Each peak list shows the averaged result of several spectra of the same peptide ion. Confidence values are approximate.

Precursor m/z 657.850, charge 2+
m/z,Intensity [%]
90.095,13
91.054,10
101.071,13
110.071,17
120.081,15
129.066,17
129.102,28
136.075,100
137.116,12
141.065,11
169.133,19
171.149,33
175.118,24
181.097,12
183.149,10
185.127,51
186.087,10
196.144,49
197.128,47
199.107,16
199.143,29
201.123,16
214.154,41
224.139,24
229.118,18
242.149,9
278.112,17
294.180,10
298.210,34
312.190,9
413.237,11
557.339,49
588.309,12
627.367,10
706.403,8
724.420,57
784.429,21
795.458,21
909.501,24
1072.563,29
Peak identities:
* 185.127 = y1
* 413.237 = y3
* 627.367 = y5
* 724.420 = y6
* 795.458 = y7
* 242.149 = b2
* 224.139 = b2-H2O
* 101.071 = a1
* 214.154 = a2
* 294.180 = internal PTI-H2O
* 312.190 = internal PTI
* 136.075 = immonium Y
Top hit: QLYDAPTIVER(+10.01)
Posterior probability: 99%
Formula: C52[13C]6H93N11[15N]4O19
Calculated mass: 1313.6855 Da
Explained intensity: 37%
Cleavages seen: 6 of 10

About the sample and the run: The sample analysed here came from Escherichia coli. Fragmentation = HCD.